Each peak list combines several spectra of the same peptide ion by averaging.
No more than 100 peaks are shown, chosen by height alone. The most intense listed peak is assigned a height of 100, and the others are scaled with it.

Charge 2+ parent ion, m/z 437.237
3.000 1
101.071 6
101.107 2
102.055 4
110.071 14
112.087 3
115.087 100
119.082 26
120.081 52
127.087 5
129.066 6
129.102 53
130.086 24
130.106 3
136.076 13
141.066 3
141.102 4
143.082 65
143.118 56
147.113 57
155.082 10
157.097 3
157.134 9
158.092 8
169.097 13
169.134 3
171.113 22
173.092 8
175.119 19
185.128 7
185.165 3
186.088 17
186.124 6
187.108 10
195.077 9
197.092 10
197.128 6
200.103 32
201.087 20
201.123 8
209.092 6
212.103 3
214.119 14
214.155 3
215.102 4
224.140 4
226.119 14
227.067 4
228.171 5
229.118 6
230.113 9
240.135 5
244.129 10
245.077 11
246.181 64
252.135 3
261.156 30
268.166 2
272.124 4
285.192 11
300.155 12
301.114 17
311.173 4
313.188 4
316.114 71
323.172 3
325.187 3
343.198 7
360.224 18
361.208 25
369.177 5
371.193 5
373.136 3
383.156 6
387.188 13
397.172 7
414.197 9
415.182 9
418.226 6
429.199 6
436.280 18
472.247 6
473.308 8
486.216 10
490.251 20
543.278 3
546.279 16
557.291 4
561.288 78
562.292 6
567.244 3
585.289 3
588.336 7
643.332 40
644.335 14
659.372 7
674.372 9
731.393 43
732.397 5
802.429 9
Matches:
1. AAGIAEDVK, high
Modifications: none
Calculated mass: 872.4603 Da
Assignments: 147.11 (y1); 246.18 (y2); 361.21 (y3); 490.25 (y4); 561.29 (y5); 674.37 (y6); 731.39 (y7); 802.43 (y8); 143.08 (b2); 200.10 (b3); 313.19 (b4); 129.10 (y1-H2O); 130.09 (y1-NH3); 228.17 (y2-H2O); 343.20 (y3-H2O); 472.25 (y4-H2O); 543.28 (y5-H2O); 115.09 (a2); 285.19 (a4); 316.11 (internal-AED); 371.19 (internal-GIAE); 415.18 (internal-AEDV); 429.20 (internal-IAED); 101.11 (immonium K); 102.06 (immonium E); 130.11 (y1-H2O iso1); 562.29 (y5 iso1); 732.40 (y7 iso1)

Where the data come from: The sample comes from Escherichia coli. Tandem mass spectra were obtained by HCD.